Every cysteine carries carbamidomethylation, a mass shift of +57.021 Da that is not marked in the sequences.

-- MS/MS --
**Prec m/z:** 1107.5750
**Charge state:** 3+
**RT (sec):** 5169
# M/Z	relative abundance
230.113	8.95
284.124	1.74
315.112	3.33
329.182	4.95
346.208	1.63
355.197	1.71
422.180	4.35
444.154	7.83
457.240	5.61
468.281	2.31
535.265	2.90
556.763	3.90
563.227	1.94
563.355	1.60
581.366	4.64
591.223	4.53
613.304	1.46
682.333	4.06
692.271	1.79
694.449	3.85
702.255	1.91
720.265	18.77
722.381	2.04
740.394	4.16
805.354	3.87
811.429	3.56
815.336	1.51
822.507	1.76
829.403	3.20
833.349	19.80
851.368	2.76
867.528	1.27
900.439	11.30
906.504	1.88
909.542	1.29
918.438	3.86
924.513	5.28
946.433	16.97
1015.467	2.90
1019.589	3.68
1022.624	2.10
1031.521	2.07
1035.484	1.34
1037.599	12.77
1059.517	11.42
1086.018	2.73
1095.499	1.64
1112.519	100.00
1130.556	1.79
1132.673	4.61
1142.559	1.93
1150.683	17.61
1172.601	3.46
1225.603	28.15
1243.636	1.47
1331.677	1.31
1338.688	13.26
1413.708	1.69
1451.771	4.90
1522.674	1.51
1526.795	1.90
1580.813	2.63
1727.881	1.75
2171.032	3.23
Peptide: TQVQPSVALLLPGCEFELLLPDAFFLSCR - 99%
Formula: C152H238N36O43S2
Theoretical neutral mass: 3319.6985 Da
Share of listed intensity explained: 77%
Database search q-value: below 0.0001
Protein's organism: Cupriavidus necator
Annotation: 1112.519 [y9] | 1225.603 [y10] | 720.265 [internal PGCEFE] | 1150.683 [b11] | 1338.688 [y11] | 1037.599 [b10] | 900.439 [y7] | 230.113 [b2] | 444.154 [internal PGCE] | 457.240 [b4] | 924.513 [b9] | 329.182 [b3] | 1451.771 [y12] | 581.366 [internal PSVALL] | 1132.673 [b11-H2O] | 591.223 [internal PGCEF] | 422.180 [y3] | 740.394 [b7] | 682.333 [y5] | 556.763 [y9²⁺] | 1019.589 [b10-H2O] | 811.429 [b8] | 315.112 [internal PGC] | 2171.032 [y18] | 829.403 [y6] | 1015.467 [y8] | 535.265 [y4] | 1086.018 [y18²⁺] | 1580.813 [y13] | 468.281 [internal PSVAL] | 722.381 [b7-H2O] | 1142.559 [y19²⁺] | 906.504 [b9-H2O] | 1727.881 [y14] | 284.124 [internal PDA] | 355.197 [internal PSVA] | 1095.499 [y9-NH3] | 613.304 [y10²⁺]

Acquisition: The sample comes from Cupriavidus necator H16. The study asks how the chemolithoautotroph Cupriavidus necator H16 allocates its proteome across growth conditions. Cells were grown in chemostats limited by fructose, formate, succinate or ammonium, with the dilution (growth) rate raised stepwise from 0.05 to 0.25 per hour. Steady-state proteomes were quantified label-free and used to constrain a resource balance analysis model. Sample details: strain: H16 (DSM 428); genome: GCA_000009285.2; material: whole cells; setting: chemostat steady state; medium: minimal medium, ammonium limitation (fructose carbon source); dilution rate: 0.25 per hour. Digestion enzyme: trypsin. Precursors were fragmented using HCD; instrument: Q Exactive HF.